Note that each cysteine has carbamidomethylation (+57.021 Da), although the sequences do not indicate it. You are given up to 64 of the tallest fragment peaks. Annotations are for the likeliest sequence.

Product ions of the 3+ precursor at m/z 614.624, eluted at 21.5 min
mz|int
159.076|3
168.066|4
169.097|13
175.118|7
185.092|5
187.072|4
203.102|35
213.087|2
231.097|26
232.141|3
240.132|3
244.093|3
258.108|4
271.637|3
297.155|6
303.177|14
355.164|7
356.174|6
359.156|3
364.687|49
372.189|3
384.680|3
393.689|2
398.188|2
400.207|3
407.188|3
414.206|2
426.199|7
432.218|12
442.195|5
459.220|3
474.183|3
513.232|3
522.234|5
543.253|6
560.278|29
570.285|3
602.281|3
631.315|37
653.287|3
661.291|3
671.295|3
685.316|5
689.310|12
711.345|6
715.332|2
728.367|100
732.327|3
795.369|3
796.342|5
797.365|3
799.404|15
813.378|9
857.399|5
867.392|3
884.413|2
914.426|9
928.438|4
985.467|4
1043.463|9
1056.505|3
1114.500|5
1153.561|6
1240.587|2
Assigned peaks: 175.118 is y1 +R | 232.141 is y2 +G | 303.177 is y3 +A | 432.218 is y4 +E | 560.278 is y5 +Q | 631.315 is y6 +A | 728.367 is y7 +P | 364.687 is y7^2+ | 799.404 is y8 +A | 400.207 is y8^2+ | 914.426 is y9 +D | 985.467 is y10 +A | 1056.505 is y11 +A | 1153.561 is y12 +P | 1240.587 is y13 +S | 231.097 is b2 +TE | 359.156 is b3 +Q | 474.183 is b4 +D | 602.281 is b5 +K | 689.310 is b6 +S | 857.399 is b8 +PA | 928.438 is b9 +A | 1043.463 is b10 +D | 522.234 is b10^2+ | 1114.500 is b11 +A | 414.206 is y4-H2O | 543.253 is y5-NH3 | 271.637 is y5-H2O^2+ | 711.345 is y7-NH3 | 356.174 is y7-NH3^2+ | 213.087 is b2-H2O | 671.295 is b6-H2O | 384.680 is b7-H2O^2+ | 513.232 is b10-H2O^2+ | 203.102 is a2 | 159.076 is AD-CO internal | 169.097 is PA internal | 185.092 is SP internal | 187.072 is AD internal | 240.132 is PAA internal | 244.093 is QD internal | 258.108 is EQ internal | 297.155 is PAQ internal | 372.189 is QDK internal | 426.199 is PAQE internal | 459.220 is QDKS internal
Possible sequences:
- TEQDKSPAADAPAQEAGR (99%)
Chemical formula: C74H120N24O31
Cleavages seen: 16 of 17
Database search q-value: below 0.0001
From protein: Bifunctional chorismate mutase/prephenate dehydratase (pheA, Q1LQH4)
Residues: 2-19
Measured neutral mass: 1840.850 Da

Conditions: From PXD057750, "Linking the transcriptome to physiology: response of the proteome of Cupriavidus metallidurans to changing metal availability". The sample originates from Cupriavidus metallidurans CH34. Experimental condition: medium: Tris-buffered mineral salt medium with sodium gluconate. Peptides were generated by digestion with trypsin. Fragment spectra were generated by HCD and measured on Orbitrap Exploris 480.